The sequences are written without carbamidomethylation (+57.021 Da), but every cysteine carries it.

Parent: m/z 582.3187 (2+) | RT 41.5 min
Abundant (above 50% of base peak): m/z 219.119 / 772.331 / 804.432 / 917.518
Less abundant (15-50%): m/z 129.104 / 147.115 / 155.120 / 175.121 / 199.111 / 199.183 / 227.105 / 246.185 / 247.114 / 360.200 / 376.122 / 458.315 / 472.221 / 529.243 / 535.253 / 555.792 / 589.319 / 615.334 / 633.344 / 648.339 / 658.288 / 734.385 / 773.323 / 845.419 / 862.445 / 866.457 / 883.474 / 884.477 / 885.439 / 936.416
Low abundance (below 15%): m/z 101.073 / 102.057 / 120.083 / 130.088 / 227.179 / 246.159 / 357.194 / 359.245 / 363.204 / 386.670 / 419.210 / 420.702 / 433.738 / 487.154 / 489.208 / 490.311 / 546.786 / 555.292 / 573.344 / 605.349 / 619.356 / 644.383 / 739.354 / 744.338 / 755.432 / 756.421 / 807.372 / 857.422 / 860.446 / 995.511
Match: M[Oxidation]VIGVIGDTSR, probability 0.99
Molecular formula: C48H86N14O17S | Theoretical neutral mass: 1162.6016 Da | Precursor mass error: +18.2 ppm | Matched intensity: 25% | From protein: 3-deoxy-7-phosphoheptulonate synthase (aroF, A0AAW9JVY2) | Position in protein: 37-47 | Protein's organism: Carnobacterium maltaromaticum
Interpreted peaks: y1 175.12, y3 363.20, y5 535.25, y6 648.34, y8 804.43, y9 917.52, b2 247.11, b3 360.20, a2 219.12

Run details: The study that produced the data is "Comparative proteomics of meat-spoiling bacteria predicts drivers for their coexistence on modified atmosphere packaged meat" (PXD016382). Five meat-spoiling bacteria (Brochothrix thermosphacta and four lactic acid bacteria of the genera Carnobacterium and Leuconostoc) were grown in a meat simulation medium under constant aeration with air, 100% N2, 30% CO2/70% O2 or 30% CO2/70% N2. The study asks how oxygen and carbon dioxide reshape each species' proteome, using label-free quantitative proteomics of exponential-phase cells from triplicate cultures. Experimental condition: material: bacterial cells; medium: meat simulation medium; time: exponential growth phase. Proteins were cut into peptides with trypsin. Spectra were recorded on Q Exactive HF-X using HCD fragmentation.